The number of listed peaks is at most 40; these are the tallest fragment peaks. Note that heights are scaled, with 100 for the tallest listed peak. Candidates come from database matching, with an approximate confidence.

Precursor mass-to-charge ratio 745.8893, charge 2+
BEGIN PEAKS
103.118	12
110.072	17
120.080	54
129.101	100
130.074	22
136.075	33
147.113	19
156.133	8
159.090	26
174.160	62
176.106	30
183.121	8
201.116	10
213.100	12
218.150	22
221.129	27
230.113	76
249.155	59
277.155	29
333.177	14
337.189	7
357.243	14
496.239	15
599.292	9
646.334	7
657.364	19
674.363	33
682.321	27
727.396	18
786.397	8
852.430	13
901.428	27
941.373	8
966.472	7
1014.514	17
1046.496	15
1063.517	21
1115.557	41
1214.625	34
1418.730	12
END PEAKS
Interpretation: YIVTLDEEGNPIK - almost certain, 99%
PTMs: none
Theoretical neutral mass: 1489.7664 Da
Precursor mass error: -1.6 ppm
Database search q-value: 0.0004
Precursor neutral mass: 1489.764 Da
Identified fragments: 129.101 y1-18 | 136.075 Imm-Y | 147.113 y1 | 277.155 b2 | 657.364 y6 | 786.397 y7 | 901.428 y8 | 1014.514 y9 | 1115.557 y10 | 1214.625 y11

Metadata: Proteins were subjected to digestion with trypsin.